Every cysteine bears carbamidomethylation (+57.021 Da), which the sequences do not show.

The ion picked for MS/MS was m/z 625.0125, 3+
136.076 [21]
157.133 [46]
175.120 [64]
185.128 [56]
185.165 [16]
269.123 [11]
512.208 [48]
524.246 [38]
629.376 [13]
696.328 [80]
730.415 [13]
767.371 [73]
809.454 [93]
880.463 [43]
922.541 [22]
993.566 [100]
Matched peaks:
- 175.120: y1 +R
- 524.246: y4 +GYE
- 696.328: y6 +AT
- 767.371: y7 +A
- 880.463: y8 +L
- 809.454: b7
- 922.541: b8 +L
- 993.566: b9 +A
- 157.133: internal LA-CO
- 185.128: internal LA
- 136.076: imm Y
Proposed peptides:
- LRLPEAELALAATGYER [90%]
PTMs: none
Formula: C83H137N23O26
Error: +2.8 ppm
Backbone bonds with an ion: 7 of 16
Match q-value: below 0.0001
Neutral mass: 1872.016 Da

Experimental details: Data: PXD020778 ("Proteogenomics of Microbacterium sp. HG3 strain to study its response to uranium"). Taxon: Microbacterium sp. Protease for the digest: trypsin. The instrument used was Q Exactive HF.